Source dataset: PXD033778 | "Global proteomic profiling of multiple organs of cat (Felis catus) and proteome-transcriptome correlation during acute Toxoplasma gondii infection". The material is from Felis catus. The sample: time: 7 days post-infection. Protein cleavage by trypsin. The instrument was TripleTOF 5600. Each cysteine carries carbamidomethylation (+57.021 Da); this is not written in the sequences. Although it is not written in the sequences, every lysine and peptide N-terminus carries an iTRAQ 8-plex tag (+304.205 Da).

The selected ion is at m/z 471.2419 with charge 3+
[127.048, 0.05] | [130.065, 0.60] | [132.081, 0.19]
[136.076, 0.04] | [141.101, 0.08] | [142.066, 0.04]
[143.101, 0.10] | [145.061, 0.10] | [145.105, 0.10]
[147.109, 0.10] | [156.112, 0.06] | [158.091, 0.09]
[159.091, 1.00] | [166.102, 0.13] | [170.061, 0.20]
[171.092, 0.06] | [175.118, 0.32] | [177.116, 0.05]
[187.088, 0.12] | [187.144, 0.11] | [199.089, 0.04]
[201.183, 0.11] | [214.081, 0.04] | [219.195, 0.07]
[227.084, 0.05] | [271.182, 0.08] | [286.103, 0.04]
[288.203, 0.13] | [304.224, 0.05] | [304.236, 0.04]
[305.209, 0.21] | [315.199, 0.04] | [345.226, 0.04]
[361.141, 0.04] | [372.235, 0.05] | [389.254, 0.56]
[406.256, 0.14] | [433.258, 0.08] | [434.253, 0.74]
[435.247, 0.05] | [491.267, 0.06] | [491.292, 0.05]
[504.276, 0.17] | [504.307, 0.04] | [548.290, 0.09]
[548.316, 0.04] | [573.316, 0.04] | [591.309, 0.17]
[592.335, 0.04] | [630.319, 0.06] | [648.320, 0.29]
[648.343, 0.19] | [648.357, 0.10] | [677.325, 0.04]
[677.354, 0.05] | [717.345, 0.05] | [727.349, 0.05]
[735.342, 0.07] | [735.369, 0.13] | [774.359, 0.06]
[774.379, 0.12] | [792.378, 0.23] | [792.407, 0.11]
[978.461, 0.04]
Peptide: EWGSGSDTLR
Confidence in the match: 0.99
Runners-up: none in contention
PTMs: only the fixed ones
Explained intensity: 56%
Protein match: Sarcoplasmic/endoplasmic reticulum calcium ATPase 2 (ATP2A2, Q00779)
Taxon: Felis catus
Measured neutral mass: 1410.704 Da
Order taken from the database: none
Assignments: 175.118 y1 | 288.203 y2 | 389.254 y3 | 504.276 y4 | 591.309 y5 | 648.320 y6 | 735.369 y7 | 792.378 y8 | 978.461 y9 | 434.253 b1 | 677.354 b3 | 158.091 y1-NH3 | 630.319 y6-H2O | 717.345 y7-H2O | 774.379 y8-H2O | 406.256 a1 | 592.335 a2 | 127.048 int. GS-H2O | 145.061 int. GS | 159.091 imm(W) | 305.209 intact tag